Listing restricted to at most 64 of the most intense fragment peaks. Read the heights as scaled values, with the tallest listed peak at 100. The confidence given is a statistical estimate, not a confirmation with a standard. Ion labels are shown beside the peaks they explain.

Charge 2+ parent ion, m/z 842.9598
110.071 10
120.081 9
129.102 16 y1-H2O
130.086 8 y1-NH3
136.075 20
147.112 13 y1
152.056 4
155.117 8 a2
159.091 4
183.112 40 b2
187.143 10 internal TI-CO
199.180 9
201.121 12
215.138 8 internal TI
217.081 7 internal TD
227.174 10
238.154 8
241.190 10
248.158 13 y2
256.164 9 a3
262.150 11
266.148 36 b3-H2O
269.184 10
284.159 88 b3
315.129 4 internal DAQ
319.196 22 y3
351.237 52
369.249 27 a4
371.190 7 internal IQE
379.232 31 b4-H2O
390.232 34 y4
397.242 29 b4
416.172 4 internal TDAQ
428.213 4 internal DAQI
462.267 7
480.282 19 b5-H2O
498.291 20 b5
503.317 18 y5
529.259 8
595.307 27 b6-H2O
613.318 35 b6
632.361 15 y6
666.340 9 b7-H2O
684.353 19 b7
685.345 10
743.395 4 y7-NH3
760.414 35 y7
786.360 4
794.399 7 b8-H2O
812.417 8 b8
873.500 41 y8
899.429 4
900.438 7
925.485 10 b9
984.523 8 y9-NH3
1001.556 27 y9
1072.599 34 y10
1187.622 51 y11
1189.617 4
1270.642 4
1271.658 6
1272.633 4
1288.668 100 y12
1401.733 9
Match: (+26)-VGTITDAQIQEIAATK, probability 85%
Monoisotopic mass: 1683.9043 Da | Explained intensity: 79% | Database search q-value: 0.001 | Protein: Large ribosomal subunit protein uL11 (rplK, Q9KV34) | Neutral mass: 1683.905 Da | Order not shown by the fragments: V1-G2

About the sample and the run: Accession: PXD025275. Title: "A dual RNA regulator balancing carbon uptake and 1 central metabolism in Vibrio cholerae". Source species: Vibrio cholerae O1 biovar El Tor str. N16961. Sample conditions: material: cell lysate immunoprecipitate; genotype: wild type with empty vector control; treatment: anti-FLAG pull-down; medium: LB; time: mid-log phase. Proteolysis: trypsin. The instrument was Q Exactive Plus, and the fragmentation method was HCD.